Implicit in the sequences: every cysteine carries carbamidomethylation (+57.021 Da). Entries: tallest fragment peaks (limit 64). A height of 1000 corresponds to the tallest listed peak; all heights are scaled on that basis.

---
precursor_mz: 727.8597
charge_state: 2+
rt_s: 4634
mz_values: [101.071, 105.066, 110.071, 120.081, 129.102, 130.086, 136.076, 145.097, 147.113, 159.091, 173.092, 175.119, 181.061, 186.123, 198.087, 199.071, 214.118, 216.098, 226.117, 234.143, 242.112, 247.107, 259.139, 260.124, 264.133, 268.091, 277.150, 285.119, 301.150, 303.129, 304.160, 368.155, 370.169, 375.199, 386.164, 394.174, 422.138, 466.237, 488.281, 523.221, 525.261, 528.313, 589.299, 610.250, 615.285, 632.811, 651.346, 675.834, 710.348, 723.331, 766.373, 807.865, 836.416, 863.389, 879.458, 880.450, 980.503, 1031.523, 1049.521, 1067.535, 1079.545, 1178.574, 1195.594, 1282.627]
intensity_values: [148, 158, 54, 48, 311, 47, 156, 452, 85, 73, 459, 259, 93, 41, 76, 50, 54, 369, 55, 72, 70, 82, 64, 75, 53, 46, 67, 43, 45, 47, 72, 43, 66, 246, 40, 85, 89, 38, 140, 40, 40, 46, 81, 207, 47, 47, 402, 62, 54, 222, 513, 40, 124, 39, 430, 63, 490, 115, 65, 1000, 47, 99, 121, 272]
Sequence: TASQSTLDYIAER (confidence 0.99)
Elemental formula: C61H99N17O24
Theoretical neutral mass: 1453.7049 Da
Precursor error: -0.0 ppm
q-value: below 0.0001
Organism: Mus musculus
Ions assigned:
101.071,immonium Q
136.076,immonium Y
145.097,a2
173.092,b2
175.119,y1
198.087,internal-SQ-H2O
216.098,internal-SQ
242.112,b3-H2O
260.124,b3
285.119,internal-SQS-H2O
303.129,internal-SQS
304.160,y2
370.169,b4-H2O
375.199,y3
488.281,y4
525.261,y9-H2O(2+)
589.299,y10-H2O(2+)
632.811,y11-H2O(2+)
651.346,y5
766.373,y6
879.458,y7
980.503,y8
1049.521,y9-H2O
1067.535,y9
1178.574,y10-NH3
1195.594,y10
1282.627,y11
Likely interfering peptide: QYM[Oxidation]EEENYDKIISECSK (3+, m/z 727.98): y1 147.113, y2 234.143, y3 394.174, y4 523.221, y5 610.250, y6 723.331, y7 836.416, y9 1079.545

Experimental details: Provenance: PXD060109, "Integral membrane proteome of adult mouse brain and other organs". The sample is from Mus musculus. Experimental condition: genotype: wild type; material: spleen; extract: integral membrane fraction (carbonate-extracted); time: adult. enzyme=trypsin.